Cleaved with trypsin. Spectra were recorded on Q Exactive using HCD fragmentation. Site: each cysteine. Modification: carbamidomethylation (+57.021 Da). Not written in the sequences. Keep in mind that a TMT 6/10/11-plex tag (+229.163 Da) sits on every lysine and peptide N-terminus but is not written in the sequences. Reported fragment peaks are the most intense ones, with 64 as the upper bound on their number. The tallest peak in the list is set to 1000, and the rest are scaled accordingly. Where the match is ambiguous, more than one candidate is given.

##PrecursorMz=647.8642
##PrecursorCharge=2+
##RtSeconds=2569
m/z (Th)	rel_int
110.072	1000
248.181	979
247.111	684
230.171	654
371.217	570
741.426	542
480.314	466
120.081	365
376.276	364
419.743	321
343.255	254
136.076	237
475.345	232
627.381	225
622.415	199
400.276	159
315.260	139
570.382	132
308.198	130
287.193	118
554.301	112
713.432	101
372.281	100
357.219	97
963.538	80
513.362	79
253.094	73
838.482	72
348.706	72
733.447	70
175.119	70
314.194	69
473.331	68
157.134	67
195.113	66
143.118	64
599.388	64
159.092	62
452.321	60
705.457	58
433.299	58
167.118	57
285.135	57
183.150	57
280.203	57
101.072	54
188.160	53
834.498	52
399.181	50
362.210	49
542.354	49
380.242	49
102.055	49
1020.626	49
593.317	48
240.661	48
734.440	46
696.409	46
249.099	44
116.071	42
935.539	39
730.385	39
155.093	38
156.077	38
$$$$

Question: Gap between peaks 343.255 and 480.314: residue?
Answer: The separation is 137.059, consistent with histidine (H) at residue mass 137.059.

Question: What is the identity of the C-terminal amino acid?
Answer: Methionine, symbol M.

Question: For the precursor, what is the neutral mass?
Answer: Take the m/z, subtract 1.00728, multiply what remains by 2, and you get 1293.714 Da.

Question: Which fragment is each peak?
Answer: 247.111 (y2 +PM) | 554.301 (y5 +PPL) | 343.255 (b1 +I) | 480.314 (b2 +H) | 627.381 (b3 +F) | 741.426 (b4 +N) | 371.217 (b4^2) | 838.482 (b5 +P) | 419.743 (b5^2) | 935.539 (b6 +P) | 362.210 (b4-18^2) | 315.260 (a1) | 452.321 (a2) | 599.388 (a3) | 713.432 (a4) | 167.118 (int. PP-28) | 195.113 (int. PP) | 285.135 (int. HF) | 308.198 (int. PPL) | 399.181 (int. HFN) | 110.072 (immonium H) | 120.081 (immonium F) | 230.171 (cleaved tag)

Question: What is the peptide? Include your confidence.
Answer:
1. IHFNPPLPM (98%)

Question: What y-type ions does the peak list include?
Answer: y2 and y5.

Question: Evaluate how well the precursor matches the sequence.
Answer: We calculate m/z 647.8626, so the error is +2.5 ppm.